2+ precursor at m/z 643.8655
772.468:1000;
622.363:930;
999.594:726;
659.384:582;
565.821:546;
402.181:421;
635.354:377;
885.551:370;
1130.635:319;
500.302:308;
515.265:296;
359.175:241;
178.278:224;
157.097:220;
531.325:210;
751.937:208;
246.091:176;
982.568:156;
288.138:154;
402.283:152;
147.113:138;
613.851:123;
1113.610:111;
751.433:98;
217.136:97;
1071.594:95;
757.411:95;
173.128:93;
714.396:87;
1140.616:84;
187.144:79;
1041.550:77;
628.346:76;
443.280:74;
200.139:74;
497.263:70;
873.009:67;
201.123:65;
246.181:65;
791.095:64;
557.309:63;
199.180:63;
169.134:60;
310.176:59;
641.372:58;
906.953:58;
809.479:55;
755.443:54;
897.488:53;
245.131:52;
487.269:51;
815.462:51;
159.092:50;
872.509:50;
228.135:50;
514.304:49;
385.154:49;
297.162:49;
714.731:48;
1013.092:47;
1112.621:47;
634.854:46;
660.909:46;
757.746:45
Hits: {"[+43.0058]-LMNLLQERVK": "85%"}
PTMs: carbamylation on the N-terminus
Chemical formula: C55H99N17O16S
Monoisotopic mass: 1285.7176 Da
Backbone bonds with an ion: 9 of 9
From protein: Cytospin-B (SPECC1, Q5M775)
Protein's organism: Homo sapiens
Stretches of unproven order: none
Peak labels:
772.468:1000 y6+;
622.363:930 none;
999.594:726 y8+;
659.384:582 y5+;
565.821:546 y9++;
402.181:421 b3+;
635.354:377 parent-NH3++;
885.551:370 y7+;
1130.635:319 y9+;
500.302:308 y8++;
515.265:296 b4+;
359.175:241 internal-MNL;
178.278:224 none;
157.097:220 b1+;
531.325:210 y4+;
751.937:208 none;
246.091:176 internal-MN;
982.568:156 y8-NH3+;
288.138:154 b2+;
402.283:152 y3+;
147.113:138 y1+;
613.851:123 none;
1113.610:111 y9-NH3+;
751.433:98 none;
217.136:97 none;
1071.594:95 none;
757.411:95 none;
173.128:93 none;
714.396:87 none;
1140.616:84 b9+;
187.144:79 none;
1041.550:77 b8+;
628.346:76 b5+;
443.280:74 y7++;
200.139:74 internal-NL-CO;
497.263:70 none;
873.009:67 none;
201.123:65 none;
246.181:65 y2+;
791.095:64 none;
557.309:63 y9-NH3++;
199.180:63 none;
169.134:60 none;
310.176:59 none;
641.372:58 y5-H2O+;
906.953:58 none;
809.479:55 none;
755.443:54 y6-NH3+;
897.488:53 none;
245.131:52 none;
487.269:51 a4+;
815.462:51 none;
159.092:50 none;
872.509:50 none;
228.135:50 internal-NL;
514.304:49 y4-NH3+;
385.154:49 b3-NH3+;
297.162:49 none;
714.731:48 none;
1013.092:47 none;
1112.621:47 y9-H2O+;
634.854:46 none;
660.909:46 none;
757.746:45 none

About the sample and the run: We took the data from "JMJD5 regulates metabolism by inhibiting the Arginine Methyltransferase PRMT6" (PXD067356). Organisms in this study: Homo sapiens and Mus musculus. Experimental condition: genotype: JMJD5 wild type. Enzyme: trypsin. Instrument: Orbitrap Fusion Lumos (fragmentation by HCD).